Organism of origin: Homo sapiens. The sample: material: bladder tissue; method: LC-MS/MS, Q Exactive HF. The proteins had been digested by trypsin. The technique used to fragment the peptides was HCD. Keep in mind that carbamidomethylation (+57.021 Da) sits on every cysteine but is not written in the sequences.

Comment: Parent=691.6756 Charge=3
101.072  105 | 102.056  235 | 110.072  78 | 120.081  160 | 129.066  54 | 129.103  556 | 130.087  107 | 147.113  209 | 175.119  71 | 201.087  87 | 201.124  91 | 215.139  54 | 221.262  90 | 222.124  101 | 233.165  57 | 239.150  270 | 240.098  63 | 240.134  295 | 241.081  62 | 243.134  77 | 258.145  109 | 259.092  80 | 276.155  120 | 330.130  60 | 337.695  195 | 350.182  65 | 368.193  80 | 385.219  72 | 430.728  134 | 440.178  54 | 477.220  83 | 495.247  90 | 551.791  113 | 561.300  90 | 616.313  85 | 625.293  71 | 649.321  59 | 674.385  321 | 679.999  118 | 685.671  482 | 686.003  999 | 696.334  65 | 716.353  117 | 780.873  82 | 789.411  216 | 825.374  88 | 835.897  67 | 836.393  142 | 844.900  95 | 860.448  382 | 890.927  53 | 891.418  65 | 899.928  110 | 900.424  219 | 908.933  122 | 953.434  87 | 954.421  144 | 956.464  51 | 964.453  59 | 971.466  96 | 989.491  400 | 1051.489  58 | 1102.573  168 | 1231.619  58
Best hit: QKQQEAEELEADIREEK 99%
Bonds covered: 13 of 16
Protein match: Tripartite motif-containing protein 5 (TRIM5, Q9C035)
Neutral mass: 2072.005 Da
Residues the ladder does not order: Q1-K2, A6-E7, R14-E15
Annotation: 101.07 -> a1; 102.06 -> immonium E; 129.10 -> y1-18; 130.09 -> y1-17; 147.11 -> y1; 201.09 -> int(EA); 215.14 -> int(EL-28); 239.15 -> b2-18; 240.13 -> b2-17; 241.08 -> int(EE-18); 243.13 -> int(EL); 258.15 -> y2-18; 259.09 -> int(EE); 276.16 -> y2; 330.13 -> int(EAE); 337.70 -> y5^2+; 368.19 -> b3-17; 385.22 -> b3; 430.73 -> y7^2+; 477.22 -> b8-18^2+; 495.25 -> y8^2+; 551.79 -> y9^2+; 561.30 -> y4; 616.31 -> y10^2+; 625.29 -> b5-17; 674.39 -> y5; 685.67 -> precursor-18^3+; 686.00 -> precursor-17^3+; 696.33 -> b6-17; 716.35 -> y12^2+; 780.87 -> y13^2+; 789.41 -> y6; 825.37 -> b7-17; 835.90 -> y14-18^2+; 836.39 -> y14-17^2+; 844.90 -> y14^2+; 860.45 -> y7; 890.93 -> b15-17^2+; 899.93 -> y15-18^2+; 900.42 -> y15-17^2+; 908.93 -> y15^2+; 953.43 -> b8-18; 954.42 -> b8-17; 989.49 -> y8; 1102.57 -> y9; 1231.62 -> y10